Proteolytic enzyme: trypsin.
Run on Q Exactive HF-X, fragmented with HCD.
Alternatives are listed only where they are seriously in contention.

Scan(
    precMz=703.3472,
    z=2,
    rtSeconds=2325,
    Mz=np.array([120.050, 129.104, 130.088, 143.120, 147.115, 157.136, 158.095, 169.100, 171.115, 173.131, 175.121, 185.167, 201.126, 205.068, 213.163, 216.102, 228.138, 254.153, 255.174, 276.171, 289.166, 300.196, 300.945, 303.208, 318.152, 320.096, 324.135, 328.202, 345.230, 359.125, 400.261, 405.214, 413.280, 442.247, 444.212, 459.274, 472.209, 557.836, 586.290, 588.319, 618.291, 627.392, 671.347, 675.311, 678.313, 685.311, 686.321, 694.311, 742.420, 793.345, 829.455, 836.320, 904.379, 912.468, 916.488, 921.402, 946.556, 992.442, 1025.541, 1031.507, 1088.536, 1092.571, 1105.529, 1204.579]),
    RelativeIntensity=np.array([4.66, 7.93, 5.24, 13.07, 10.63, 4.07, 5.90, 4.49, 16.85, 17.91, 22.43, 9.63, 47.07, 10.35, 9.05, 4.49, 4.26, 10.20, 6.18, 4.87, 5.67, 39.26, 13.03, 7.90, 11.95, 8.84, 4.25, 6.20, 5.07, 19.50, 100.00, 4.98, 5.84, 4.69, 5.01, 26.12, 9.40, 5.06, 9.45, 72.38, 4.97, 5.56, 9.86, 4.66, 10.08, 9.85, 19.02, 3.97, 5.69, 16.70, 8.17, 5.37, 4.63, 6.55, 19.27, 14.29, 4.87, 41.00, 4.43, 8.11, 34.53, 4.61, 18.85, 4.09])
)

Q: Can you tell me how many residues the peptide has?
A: It has 14 residues.

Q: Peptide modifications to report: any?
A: Yes. What should be reported: oxidation on M3.

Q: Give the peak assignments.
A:
y1+ +K 147.115
y3+ +GV 303.208
y4+ +P 400.261
y6+ +NI 627.392
y7+ +D 742.420
y8+ +S 829.455
y9+ +S 916.488
y10+ +D 1031.507
y11+ +G 1088.536
y12++ +M(ox) 618.291
b2+ +GL 171.115
b3+ +M(ox) 318.152
y1-H2O+ 129.104
y1-NH3+ 130.088
y12-CH4SO++ 586.290
b3-CH4SO+ 254.153
a2+ 143.120
precursor-CH4SO++ 671.347
internal M(ox)GD 320.096

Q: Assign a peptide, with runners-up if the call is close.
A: GLM(ox)GDSSDNIPGVK, probability 99%
Likely co-fragmented peptide: SLVIAQDSADETR [z=2] - y1+ 175.121, b2+ 201.126, y2+ 276.171, b3+ 300.196, y3+ 405.214, b4+ 413.280, y6+ 678.313, y7+ 793.345, y8+ 921.402, y9+ 992.442, y10+ 1105.529